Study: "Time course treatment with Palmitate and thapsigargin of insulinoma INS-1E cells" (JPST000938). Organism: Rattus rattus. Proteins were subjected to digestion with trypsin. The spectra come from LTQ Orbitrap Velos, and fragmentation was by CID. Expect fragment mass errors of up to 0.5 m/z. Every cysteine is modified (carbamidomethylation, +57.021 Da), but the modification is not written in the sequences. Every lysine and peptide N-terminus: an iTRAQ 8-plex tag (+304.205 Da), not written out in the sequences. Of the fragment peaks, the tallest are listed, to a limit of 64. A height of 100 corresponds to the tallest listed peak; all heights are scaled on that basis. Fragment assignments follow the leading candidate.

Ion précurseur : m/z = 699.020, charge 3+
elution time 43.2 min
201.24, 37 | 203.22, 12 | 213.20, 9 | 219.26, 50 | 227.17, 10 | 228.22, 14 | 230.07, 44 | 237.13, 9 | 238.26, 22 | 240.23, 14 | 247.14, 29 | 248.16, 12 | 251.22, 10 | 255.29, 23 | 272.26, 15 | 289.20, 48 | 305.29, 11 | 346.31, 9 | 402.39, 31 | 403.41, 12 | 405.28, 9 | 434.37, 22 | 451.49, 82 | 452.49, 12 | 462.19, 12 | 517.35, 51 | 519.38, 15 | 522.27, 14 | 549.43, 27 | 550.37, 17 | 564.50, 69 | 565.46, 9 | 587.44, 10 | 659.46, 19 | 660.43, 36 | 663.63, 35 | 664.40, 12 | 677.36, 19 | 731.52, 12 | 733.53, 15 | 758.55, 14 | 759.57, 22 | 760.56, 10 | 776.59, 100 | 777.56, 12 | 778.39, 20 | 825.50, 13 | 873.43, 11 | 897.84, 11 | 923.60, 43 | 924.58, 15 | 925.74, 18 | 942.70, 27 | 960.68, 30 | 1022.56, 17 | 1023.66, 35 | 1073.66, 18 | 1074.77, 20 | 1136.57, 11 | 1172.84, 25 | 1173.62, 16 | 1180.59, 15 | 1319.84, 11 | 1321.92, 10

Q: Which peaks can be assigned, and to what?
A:
289.20: y2 +NR
402.39: y3 +I
517.35: y4 +D
677.36: y5 +C
776.59: y6 +V
923.60: y7 +M[+15.9949]
1022.56: y8 +V
434.37: b1 +E
549.43: b2 +D
759.57: b4 +PL
873.43: b6 +GG
960.68: b7 +S
1073.66: b8 +L
1172.84: b9 +V
1319.84: b10 +M[+15.9949]
660.43: b10²⁺
272.26: y2-NH3
659.46: y5-H2O
758.55: y6-H2O
942.70: b7-H2O
731.52: a4
403.41: y3 M+1
760.56: b4 M+1
777.56: y6 M+1
924.58: y7 M+1

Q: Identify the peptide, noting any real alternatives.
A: EDPLGGSLVM[+15.9949]VCDINR
Probability correct: 99%

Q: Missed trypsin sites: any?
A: Missed sites: 0.

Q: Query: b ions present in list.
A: b1, b2, b4, b6, b7, b8, b9 and b10.